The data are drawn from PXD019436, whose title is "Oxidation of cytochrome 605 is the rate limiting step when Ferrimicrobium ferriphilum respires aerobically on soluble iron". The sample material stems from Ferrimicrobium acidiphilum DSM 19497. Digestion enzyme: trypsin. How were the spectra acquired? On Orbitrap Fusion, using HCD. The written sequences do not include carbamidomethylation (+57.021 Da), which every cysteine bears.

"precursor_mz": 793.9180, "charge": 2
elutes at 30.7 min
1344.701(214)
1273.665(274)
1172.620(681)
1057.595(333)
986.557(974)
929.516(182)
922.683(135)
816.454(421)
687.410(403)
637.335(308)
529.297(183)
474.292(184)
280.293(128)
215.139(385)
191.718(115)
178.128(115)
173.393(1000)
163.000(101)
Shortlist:
  Q[Deamidated]IATN[Deamidated]AGLEGGVVVEK (95%)
Chemical formula: C68H115N17O26
Theoretical neutral mass: 1585.8199 Da
Explained intensity: 74%
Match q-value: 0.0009
Protein match: Chaperonin GroEL (groL2, A0A0D8FWT3)
Position in protein: 453-468
Taxon: Ferrimicrobium acidiphilum
Order not fixed by the main ion series: Q1-I2, G10-V12, V13-K16
Explained peaks: y10 (986.557); y12 (1172.620); y8 (816.454); y7 (687.410); a2 (215.139); y11 (1057.595); y13++ (637.335); y13 (1273.665); y14 (1344.701); y4 (474.292); y11++ (529.297); y9 (929.516)